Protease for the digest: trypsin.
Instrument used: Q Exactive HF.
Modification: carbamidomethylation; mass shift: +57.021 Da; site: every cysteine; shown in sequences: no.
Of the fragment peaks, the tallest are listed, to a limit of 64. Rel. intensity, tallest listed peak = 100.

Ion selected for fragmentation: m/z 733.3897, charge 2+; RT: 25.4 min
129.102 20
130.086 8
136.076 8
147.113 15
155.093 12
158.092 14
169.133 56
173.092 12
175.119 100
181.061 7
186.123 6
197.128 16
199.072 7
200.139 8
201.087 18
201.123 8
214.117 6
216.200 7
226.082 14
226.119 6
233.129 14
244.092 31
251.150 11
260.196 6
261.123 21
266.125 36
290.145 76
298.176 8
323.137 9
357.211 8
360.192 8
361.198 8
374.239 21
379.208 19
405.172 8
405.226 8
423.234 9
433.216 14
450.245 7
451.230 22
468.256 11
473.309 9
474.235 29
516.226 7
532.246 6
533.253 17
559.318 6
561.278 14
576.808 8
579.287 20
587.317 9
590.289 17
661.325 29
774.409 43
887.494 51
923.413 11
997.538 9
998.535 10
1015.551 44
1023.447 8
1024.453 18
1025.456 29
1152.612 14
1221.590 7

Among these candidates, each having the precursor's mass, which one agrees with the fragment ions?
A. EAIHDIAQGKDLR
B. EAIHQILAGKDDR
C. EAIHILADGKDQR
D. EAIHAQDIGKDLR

It is B, EAIHQILAGKDDR.

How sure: high
Assigned peaks:
y1-NH3 158.092
a2 173.092
y1 175.119
internal GK 186.123
b2 201.087
internal IH 251.150
internal HQ 266.125
y2 290.145
internal IHQ 379.208
y3 405.172
a4 423.234
b4-H2O 433.216
internal AIHQ 450.245
b4 451.230
b5-H2O 561.278
y10++ 576.808
b5 579.287
y5 590.289
y6 661.325
y7 774.409
y8 887.494
y9-H2O 997.538
y9-H2O iso1 998.535
y9 1015.551
y10 1152.612